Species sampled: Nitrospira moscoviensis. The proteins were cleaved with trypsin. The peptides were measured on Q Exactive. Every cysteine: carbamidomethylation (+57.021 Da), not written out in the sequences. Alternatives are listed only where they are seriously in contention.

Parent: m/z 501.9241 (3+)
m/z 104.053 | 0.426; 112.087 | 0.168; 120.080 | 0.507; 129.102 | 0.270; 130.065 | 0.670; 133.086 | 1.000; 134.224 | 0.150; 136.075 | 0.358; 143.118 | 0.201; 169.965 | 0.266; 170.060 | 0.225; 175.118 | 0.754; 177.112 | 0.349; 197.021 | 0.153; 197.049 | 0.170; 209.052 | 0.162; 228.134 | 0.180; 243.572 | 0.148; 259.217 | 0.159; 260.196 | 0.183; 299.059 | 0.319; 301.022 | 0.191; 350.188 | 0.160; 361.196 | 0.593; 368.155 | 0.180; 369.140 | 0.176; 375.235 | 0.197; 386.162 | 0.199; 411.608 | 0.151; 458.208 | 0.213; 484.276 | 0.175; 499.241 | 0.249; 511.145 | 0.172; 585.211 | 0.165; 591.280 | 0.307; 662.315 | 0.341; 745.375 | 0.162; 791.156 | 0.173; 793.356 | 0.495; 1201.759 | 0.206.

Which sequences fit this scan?
QAADLIVMATEWR, near certain

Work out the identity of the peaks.
175.118 y1, 361.196 y2, 591.280 y4, 662.315 y5, 793.356 y6, 386.162 b4, 499.241 b5, 368.155 b4-H2O, 369.140 b4-NH3, 104.053 M immonium, 112.087 R-NH3 immonium

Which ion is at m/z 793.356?
The ion at m/z 793.356 is y6, corresponding to the last 6 residues (MATEWR), charge 1+.

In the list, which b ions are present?
b4 and b5.

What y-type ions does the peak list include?
y1, y2, y4, y5 and y6.

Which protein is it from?
Putative Universal stress protein (NITMOv2_2991, A0A0K2GEL7), residues 243 to 255.